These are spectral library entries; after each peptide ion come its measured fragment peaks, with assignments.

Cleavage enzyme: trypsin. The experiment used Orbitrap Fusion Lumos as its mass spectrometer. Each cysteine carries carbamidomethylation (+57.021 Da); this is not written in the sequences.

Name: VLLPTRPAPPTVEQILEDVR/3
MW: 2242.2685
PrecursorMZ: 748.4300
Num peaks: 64
175.1184 5 y1+
185.1645 25 a2+
199.1796 1
213.1593 31 b2+
240.0964 2 int EQ-H2O
258.1082 1 int EQ
274.1867 38 y2+
281.2216 1
326.2424 3 b3+
355.2087 4 int PTR
389.2122 3 y3+
466.2686 1
518.2552 7 y4+
523.2952 3 int PTRPA
523.7840 2
524.2744 2
564.2767 2
571.3190 2
631.3403 21 y5+
636.3817 2
684.4335 1
730.3391 2
744.4232 14 y6+
800.4370 6
818.4527 6
820.5415 4 a8+
848.5341 11 b8+
854.4807 1
855.4591 4 y7-NH3+
872.4805 12 y7+
889.5198 1
899.5071 2
913.5215 2
917.5167 2
931.5394 3
950.5223 3 y17-H2O++
952.0052 2
1001.5216 14 y8+
1046.5664 3
1047.5554 3
1063.5872 3
1100.5897 5 y9+
1115.6978 2 a11+
1125.6729 3 b11-H2O+
1143.6866 4 b11+
1159.6427 4
1174.6154 7
1201.6407 3 y10+
1214.7570 1 a12+
1242.7520 2 b12+
1287.6943 1
1287.7052 2
1298.6936 4 y11+
1371.7896 4 b13+
1395.7393 7 y12+
1563.8413 3 y14+
1644.8429 2
1645.8646 3
1820.9858 2 y16+
1901.0244 12 y17-NH3+
1918.0330 100 y17+
2013.1016 9 y18-H2O+
2031.1180 43 y18+
2144.1946 6 y19+
Confidence: 99%